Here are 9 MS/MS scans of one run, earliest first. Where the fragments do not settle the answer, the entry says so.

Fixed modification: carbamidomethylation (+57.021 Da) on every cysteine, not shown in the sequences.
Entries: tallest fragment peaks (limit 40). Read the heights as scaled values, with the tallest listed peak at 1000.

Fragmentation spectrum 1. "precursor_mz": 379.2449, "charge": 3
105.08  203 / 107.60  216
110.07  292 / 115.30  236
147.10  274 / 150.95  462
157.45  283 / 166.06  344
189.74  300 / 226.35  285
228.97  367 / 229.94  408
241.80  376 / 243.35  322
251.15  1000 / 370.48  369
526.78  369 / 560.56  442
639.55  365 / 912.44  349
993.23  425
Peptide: not identified

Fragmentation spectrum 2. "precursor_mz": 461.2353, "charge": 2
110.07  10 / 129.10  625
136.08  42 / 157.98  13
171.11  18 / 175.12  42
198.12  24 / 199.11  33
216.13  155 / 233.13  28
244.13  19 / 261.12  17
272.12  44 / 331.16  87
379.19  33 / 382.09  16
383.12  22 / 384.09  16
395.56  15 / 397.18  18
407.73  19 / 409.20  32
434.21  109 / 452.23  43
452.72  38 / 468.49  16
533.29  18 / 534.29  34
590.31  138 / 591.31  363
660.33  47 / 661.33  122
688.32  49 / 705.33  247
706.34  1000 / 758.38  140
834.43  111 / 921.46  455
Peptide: SKDVSTER
Confidence in the match: favoured, 70%
Peak identities: y1 (175.12); y5 (591.31); y6 (706.34); y7 (834.43); b2 (216.13); b3 (331.16); y6-H2O (688.32); y7-NH3++ (409.20); b2-H2O (198.12); b2-NH3 (199.11); prec-H2O++ (452.23); prec-NH3++ (452.72); prec (921.46); internal KD (244.13)

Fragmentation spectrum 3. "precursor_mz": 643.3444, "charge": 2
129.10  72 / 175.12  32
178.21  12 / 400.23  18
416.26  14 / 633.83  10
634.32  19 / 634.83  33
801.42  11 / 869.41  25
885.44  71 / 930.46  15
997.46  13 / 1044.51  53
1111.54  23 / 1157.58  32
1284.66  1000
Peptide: KLNEQQELQR
Confidence in the match: probable, 90%
Peak identities: y1 (175.12); y3 (416.26); y6 (801.42); y7 (930.46); y8 (1044.51); y9 (1157.58); prec-NH3++ (634.83)

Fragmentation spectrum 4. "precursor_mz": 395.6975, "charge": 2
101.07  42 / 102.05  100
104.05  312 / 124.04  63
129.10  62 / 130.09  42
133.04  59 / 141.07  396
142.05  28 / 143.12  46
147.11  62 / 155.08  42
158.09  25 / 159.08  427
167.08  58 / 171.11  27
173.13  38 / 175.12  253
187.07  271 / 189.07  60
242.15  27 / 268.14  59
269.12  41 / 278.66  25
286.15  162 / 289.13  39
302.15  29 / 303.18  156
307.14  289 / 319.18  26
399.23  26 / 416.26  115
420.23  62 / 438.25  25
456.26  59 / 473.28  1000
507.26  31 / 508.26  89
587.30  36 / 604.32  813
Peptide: GEMGLQR
Confidence in the match: probable, 85%
Peak identities: y1 (175.12); y2 (303.18); y3 (416.26); y4 (473.28); y5 (604.32); b2 (187.07); y1-NH3 (158.09); y2-NH3 (286.15); y3-NH3 (399.23); y4-NH3 (456.26); y5-NH3 (587.30); a2 (159.08); internal GL-CO (143.12); internal GL (171.11); internal MG (189.07); internal LQ (242.15); internal MGL (302.15); imm(Q) (101.07); imm(E) (102.05); imm(M) (104.05)

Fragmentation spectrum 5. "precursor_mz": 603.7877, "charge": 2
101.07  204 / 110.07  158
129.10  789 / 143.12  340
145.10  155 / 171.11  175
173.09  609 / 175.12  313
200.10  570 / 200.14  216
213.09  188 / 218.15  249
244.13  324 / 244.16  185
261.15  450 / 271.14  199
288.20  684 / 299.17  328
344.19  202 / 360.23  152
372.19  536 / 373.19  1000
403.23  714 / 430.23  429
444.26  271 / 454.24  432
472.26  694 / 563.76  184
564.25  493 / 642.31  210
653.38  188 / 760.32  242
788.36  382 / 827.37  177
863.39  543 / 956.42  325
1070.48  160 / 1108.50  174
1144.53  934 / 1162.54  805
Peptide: not identified

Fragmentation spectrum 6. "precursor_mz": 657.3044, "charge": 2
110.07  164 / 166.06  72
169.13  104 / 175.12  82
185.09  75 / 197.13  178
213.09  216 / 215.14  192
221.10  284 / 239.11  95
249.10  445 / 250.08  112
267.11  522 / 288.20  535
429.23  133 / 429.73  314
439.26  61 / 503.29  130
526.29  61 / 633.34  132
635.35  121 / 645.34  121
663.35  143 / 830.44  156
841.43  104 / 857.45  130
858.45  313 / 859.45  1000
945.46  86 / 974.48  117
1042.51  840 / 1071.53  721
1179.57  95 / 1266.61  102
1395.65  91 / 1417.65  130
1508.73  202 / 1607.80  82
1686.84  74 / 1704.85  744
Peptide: unidentified

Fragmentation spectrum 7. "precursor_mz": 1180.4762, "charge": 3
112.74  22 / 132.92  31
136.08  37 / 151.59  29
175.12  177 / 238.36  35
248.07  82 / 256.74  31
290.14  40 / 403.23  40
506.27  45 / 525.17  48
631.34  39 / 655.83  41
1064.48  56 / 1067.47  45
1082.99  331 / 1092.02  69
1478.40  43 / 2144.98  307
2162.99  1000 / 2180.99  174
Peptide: no confident match

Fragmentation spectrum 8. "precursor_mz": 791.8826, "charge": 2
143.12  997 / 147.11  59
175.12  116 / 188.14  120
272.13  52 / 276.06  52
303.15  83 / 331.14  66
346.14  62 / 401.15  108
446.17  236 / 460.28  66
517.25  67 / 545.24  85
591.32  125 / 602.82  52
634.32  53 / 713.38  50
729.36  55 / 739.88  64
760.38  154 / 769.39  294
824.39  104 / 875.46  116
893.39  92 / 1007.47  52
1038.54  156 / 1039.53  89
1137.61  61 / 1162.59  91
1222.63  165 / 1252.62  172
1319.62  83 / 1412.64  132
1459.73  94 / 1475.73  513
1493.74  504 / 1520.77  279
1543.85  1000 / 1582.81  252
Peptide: no peptide assigned

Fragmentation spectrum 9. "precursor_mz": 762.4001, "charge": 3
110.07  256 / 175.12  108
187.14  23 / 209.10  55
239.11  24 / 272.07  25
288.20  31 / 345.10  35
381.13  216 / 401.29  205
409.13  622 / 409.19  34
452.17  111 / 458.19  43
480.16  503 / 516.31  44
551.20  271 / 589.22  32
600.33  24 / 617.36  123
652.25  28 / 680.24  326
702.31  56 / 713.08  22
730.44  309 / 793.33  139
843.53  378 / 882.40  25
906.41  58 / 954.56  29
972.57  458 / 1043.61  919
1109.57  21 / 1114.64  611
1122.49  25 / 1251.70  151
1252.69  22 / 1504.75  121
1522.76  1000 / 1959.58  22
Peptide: no peptide assigned

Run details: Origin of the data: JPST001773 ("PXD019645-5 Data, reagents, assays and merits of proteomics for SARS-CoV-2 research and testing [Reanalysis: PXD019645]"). Deep-scale proteomes of cell line models used in SARS-CoV-2 research (Calu-3, Caco-2, ACE2-transfected A549, Vero E6) and proteome changes upon viral infection of Vero E6 cells, reanalysed here. Cell lysate digested and fractionated offline (about 48 fractions); fractions analysed by LC-MS/MS on an Orbitrap Fusion Lumos, processed with MaxQuant. Protein digestion was performed with trypsin. The data come from Orbitrap Fusion Lumos.